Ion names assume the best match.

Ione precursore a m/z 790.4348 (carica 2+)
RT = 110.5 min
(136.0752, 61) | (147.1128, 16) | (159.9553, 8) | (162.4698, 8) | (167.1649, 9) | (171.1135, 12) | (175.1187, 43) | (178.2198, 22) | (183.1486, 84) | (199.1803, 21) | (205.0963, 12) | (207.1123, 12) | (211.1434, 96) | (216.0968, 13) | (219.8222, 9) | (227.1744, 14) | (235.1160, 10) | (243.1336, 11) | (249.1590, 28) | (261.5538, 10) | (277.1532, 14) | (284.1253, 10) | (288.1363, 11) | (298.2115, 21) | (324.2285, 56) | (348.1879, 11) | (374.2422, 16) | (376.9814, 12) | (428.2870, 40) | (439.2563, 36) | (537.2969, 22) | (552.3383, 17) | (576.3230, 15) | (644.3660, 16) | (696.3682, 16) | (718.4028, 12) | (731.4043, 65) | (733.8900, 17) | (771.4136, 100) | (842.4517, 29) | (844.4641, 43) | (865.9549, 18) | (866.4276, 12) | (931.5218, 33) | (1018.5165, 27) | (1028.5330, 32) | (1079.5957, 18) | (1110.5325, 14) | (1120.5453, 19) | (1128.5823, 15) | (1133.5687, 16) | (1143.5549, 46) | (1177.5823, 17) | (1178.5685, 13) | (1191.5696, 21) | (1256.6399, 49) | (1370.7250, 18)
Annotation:
- Imm-Y, 136.0752
- y_1, 147.1128
- a_2, 183.1486
- internal IL-CO, 199.1803
- b_2, 211.1434
- internal IL, 227.1744
- b_3, 324.2285
- y_3, 374.2422
- internal PILD, 439.2563
- y_4, 537.2969
- b_5, 552.3383
- internal PILDWA, 696.3682
- y_12^2, 733.8900
- y_6, 771.4136
- y_7, 842.4517
- y_8, 1028.5330
- y_9, 1143.5549
- y_10, 1256.6399
What it could be:
  LPILDWAPHYNLK | 99%
Mods: none | Elemental formula: C77H114N18O18 | Monoisotopic mass: 1578.8558 Da | Bond coverage: 10 of 12 | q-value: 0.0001 | Source protein: Anion exchange transporter (SLC26A7, Q8TE54) | Position in protein: 32-44

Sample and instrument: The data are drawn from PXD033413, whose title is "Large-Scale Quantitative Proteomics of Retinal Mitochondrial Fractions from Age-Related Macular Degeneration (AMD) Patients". This sample is of Homo sapiens origin. Conditions of this sample: material: retinal pigment epithelium, organelle-enriched fraction; clinical group: no AMD (Minnesota Grading System stage 1). The proteins had been digested by trypsin. For these measurements the instrument was Orbitrap Fusion Lumos.